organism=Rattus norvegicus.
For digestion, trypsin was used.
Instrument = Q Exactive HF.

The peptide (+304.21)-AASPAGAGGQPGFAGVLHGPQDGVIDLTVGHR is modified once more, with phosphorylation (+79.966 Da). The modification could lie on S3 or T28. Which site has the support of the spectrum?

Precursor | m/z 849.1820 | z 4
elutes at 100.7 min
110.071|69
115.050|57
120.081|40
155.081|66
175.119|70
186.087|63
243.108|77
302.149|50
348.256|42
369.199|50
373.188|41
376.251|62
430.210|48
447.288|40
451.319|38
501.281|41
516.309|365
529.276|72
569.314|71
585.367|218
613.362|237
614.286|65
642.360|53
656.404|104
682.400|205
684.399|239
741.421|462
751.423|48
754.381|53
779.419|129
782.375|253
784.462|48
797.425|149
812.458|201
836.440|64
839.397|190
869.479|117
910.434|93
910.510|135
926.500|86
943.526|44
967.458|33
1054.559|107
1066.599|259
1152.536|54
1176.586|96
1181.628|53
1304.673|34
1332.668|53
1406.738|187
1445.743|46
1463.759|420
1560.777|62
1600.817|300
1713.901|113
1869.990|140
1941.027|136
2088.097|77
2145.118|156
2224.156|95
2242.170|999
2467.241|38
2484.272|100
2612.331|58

The site is S3, and the peptide is written (+304.21)-AAS(+79.97)PAGAGGQPGFAGVLHGPQDGVIDLTVGHR. The evidence from y10 at 1066.599, y14 at 1463.759 and y22 at 2242.170 fits S3 and not T28.

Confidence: high
Peak assignments: 110.071 imm H; 115.050 internal GG; 120.081 imm F; 155.081 internal PG; 175.119 y1; 186.087 internal GQ; 243.108 internal GGQ; 302.149 internal PGF; 348.256 a1; 369.199 y3; 373.188 internal PGFA; 376.251 b1; 430.210 internal QPGF; 447.288 b2; 516.309 b3-98; 529.276 internal PGFAGV; 569.314 y5; 613.362 b4-98; 614.286 b3; 682.400 y6; 684.399 b5-98; 741.421 b6-98; 754.381 a5; 779.419 y7-18; 782.375 b5; 797.425 y7; 812.458 b7-98; 839.397 b6; 869.479 b8-98; 910.434 b7; 910.510 y8; 926.500 b9-98; 967.458 b8; 1054.559 b10-98; 1066.599 y10; 1152.536 b10; 1181.628 y11; 1406.738 y13; 1445.743 y14-18; 1463.759 y14; 1600.817 y15; 1713.901 y16; 1869.990 y18; 1941.027 y19; 2088.097 y20; 2145.118 y21; 2224.156 y22-18; 2242.170 y22; 2467.241 y25-17; 2484.272 y25; 2612.331 y27